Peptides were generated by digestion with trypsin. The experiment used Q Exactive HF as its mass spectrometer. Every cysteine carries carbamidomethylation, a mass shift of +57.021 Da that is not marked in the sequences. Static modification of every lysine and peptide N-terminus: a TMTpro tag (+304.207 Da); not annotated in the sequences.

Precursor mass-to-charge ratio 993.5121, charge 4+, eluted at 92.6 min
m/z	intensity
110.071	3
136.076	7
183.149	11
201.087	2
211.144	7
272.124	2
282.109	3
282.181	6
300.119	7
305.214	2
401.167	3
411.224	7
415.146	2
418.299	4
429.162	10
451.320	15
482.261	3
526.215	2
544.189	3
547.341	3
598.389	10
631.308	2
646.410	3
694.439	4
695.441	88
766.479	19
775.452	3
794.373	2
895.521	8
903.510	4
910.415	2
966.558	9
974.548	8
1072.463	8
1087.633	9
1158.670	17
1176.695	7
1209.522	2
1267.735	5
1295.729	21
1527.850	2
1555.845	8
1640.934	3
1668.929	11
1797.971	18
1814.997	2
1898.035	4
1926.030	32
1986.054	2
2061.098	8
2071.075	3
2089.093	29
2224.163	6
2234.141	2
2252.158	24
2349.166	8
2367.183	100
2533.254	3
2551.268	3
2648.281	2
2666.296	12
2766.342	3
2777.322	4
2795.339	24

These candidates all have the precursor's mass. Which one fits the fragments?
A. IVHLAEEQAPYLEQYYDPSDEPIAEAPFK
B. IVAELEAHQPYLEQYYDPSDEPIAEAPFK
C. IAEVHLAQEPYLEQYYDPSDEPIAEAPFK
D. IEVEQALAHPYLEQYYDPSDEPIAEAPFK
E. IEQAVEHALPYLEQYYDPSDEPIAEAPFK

Answer: D (IEVEQALAHPYLEQYYDPSDEPIAEAPFK). Matched ions (b and y): 19 for A, 19 for B, 19 for C, 26 for D and 21 for E.

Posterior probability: 99%
Annotated peaks: 110.071 [immonium H] | 136.076 [immonium Y] | 183.149 [int PI-CO] | 201.087 [int AE] | 211.144 [int PI] | 272.124 [int AEA] | 282.109 [int DPS-H2O] | 282.181 [int PIA] | 300.119 [int DPS] | 305.214 [cleaved tag] | 411.224 [int EPIA] | 415.146 [int DPSD] | 418.299 [b1] | 429.162 [int PSDE] | 451.320 [y1] | 482.261 [int PIAEA] | 526.215 [int PSDEP] | 547.341 [b2] | 598.389 [y2] | 631.308 [int PYLEQ] | 646.410 [b3] | 695.441 [y3] | 766.479 [y4] | 775.452 [b4] | 794.373 [int PYLEQY] | 895.521 [y5] | 903.510 [b5] | 966.558 [y6] | 974.548 [b6] | 1087.633 [b7] | 1158.670 [b8] | 1176.695 [y8] | 1267.735 [a9] | 1295.729 [b9] | 1527.850 [a11] | 1555.845 [b11] | 1640.934 [a12] | 1668.929 [b12] | 1797.971 [b13] | 1898.035 [a14] | 1926.030 [b14] | 2061.098 [a15] | 2071.075 [b15-H2O] | 2089.093 [b15] | 2224.163 [a16] | 2234.141 [b16-H2O] | 2252.158 [b16] | 2349.166 [b17-H2O] | 2367.183 [b17] | 2533.254 [b19-H2O] | 2551.268 [b19] | 2648.281 [b20-H2O] | 2666.296 [b20] | 2777.322 [b21-H2O] | 2795.339 [b21]